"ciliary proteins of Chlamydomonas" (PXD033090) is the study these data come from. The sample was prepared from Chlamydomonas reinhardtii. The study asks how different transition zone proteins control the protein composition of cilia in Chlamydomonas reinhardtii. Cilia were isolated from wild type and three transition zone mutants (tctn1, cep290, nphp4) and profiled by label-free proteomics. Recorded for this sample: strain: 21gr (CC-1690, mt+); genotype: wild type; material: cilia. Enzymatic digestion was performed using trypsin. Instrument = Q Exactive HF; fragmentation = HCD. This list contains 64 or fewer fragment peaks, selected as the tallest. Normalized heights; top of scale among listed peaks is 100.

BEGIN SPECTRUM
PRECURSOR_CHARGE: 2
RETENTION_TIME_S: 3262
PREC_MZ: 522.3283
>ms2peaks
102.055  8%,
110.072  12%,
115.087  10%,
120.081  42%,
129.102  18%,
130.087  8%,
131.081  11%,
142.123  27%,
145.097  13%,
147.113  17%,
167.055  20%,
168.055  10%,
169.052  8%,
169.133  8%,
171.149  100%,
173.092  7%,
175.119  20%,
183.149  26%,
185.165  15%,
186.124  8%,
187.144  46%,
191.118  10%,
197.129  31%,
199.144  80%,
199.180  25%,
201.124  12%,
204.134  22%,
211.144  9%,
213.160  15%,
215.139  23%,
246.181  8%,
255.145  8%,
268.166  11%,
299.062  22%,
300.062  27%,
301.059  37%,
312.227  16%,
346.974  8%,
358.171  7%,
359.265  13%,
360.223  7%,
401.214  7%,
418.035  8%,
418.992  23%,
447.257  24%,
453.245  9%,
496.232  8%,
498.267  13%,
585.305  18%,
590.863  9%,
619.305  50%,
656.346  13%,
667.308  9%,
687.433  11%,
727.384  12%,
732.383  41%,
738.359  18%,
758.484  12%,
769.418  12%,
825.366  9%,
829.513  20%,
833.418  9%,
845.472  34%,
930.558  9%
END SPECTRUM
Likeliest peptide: LTAANTIIVK (99%)
Formula: C47H86N12O14
Theoretical neutral mass: 1042.6386 Da
Precursor error: +3.3 ppm
Backbone bonds with an ion: 7 of 9
Specificity: one end was not made by the enzyme
Matched peaks:
  129.102 y1-H2O
  130.087 y1-NH3
  147.113 y1
  187.144 a2
  197.129 b2-H2O
  215.139 b2
  246.181 y2
  268.166 b3-H2O
  359.265 y3
  453.245 b5-H2O
  687.433 y6
  758.484 y7
  829.513 y8
  930.558 y9